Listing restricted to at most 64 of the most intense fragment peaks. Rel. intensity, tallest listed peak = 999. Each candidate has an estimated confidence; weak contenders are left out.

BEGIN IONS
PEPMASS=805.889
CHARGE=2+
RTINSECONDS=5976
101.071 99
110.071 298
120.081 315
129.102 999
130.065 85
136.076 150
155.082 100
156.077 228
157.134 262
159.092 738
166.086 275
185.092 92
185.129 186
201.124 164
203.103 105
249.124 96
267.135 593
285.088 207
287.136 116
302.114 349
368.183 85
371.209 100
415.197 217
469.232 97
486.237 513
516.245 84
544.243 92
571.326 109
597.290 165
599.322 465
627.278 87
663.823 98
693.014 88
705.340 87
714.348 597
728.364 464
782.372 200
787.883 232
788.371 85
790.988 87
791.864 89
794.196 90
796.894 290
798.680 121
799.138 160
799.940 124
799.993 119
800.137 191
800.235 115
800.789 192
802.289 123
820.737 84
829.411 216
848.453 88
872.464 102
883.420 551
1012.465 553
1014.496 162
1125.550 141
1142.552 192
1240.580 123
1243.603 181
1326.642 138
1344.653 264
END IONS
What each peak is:
166.09  y1 +F
267.14  y2 +T
368.18  y3 +T
469.23  y4 +T
597.29  y5 +Q
782.37  y7 +GQ
883.42  y8 +T
1012.47  y9 +E
1125.55  y10 +I
1240.58  y11 +D
185.13  b2 +AL
371.21  b3 +W
486.24  b4 +D
599.32  b5 +I
728.36  b6 +E
829.41  b7 +T
1014.50  b9 +GQ
1142.55  b10 +Q
1243.60  b11 +T
1344.65  b12 +T
249.12  y2-H2O
1326.64  b12-H2O
157.13  a2
571.33  a5
796.89  precursor-H2O^2
185.09  internal TT-H2O
203.10  internal TT
287.14  internal TGQ
302.11  internal WD
415.20  internal LWD
544.24  internal WDIE
101.07  imm. Q
120.08  imm. F
159.09  imm. W
Rank 1: ALWDIETGQQTTTF (99%)
Formula: C72H107N17O25; Calculated mass: 1609.7624 Da; Cleavages seen: 11 of 13; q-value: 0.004; Protein: Guanine nucleotide-binding protein G(I)/G(S)/G(T) subunit beta-1 (GNB1, P62873); Neutral mass: 1609.763 Da

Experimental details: The sample material stems from Homo sapiens. Sample conditions: run type: fraction series; strain: SK-N-MC expressing HLA-A*02:01; material: cells; health: Ewing sarcoma; treatment: interferon gamma; dose: 100 IU/mL; time: 24 h; extract: HLA class I peptides (bb7.2 immunoprecipitation); fraction: 9. The peptides were analyzed without enzymatic digestion. Fragmentation by HCD; spectra measured on Orbitrap Fusion.